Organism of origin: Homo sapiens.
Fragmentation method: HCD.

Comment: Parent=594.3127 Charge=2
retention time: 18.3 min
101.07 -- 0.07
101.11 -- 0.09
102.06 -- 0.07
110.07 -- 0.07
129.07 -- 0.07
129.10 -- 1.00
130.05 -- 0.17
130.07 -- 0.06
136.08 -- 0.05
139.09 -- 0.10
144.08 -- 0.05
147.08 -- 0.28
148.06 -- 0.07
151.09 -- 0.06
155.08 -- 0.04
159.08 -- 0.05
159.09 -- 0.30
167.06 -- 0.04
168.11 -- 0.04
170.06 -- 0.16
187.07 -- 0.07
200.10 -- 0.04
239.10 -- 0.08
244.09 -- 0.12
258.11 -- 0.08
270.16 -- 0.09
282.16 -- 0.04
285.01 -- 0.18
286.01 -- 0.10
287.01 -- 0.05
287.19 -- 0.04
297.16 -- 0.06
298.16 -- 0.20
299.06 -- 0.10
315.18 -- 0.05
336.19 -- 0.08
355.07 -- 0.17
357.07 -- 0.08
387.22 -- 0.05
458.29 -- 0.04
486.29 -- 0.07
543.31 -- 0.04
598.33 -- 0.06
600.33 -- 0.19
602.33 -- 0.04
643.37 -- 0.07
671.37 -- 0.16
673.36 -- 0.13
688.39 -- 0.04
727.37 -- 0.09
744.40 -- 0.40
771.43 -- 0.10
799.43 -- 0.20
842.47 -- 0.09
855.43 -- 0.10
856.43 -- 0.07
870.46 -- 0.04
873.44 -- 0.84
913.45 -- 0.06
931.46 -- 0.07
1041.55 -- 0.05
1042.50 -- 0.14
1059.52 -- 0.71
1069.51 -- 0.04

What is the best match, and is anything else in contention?
1. KWEAARVAEQ | very high

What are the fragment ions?
mz,ion
101.07,imm Q
101.11,a1
102.06,imm E
129.07,y1-18
130.05,y1-17
147.08,y1
159.09,imm W
258.11,y2-18
287.19,a2
298.16,b2-17
315.18,b2
602.33,y5
673.36,y6
727.37,y7-17
744.40,y7
855.43,y8-18
873.44,y8
1041.55,b9
1042.50,y9-17
1059.52,y9

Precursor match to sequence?
Error in ppm: +1.2 (calculated m/z 594.3120).